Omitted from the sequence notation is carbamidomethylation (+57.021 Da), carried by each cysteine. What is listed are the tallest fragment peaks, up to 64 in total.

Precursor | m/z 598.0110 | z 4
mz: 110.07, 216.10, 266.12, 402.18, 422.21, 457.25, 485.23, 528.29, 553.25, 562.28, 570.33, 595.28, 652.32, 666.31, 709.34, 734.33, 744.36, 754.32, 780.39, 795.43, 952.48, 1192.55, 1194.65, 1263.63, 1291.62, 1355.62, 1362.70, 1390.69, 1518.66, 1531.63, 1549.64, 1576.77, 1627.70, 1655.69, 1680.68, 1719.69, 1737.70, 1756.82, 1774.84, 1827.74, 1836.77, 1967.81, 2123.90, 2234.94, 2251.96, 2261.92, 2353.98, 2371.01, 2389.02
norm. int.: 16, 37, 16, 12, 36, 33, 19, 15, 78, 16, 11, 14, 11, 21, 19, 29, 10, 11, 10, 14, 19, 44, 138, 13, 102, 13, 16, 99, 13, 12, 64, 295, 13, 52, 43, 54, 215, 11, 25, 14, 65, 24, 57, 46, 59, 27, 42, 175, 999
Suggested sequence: not identified
Precursor neutral mass: 2388.015 Da

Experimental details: Organism of origin: Mus musculus. Sample details: material: CD4+ effector T cells; extract: Strep-Tactin affinity purification of PD-1 complexes. Proteins were subjected to digestion with trypsin. Recorded on Orbitrap Fusion Lumos. Fragments with a clear isotope pattern were recalculated as singly charged ions.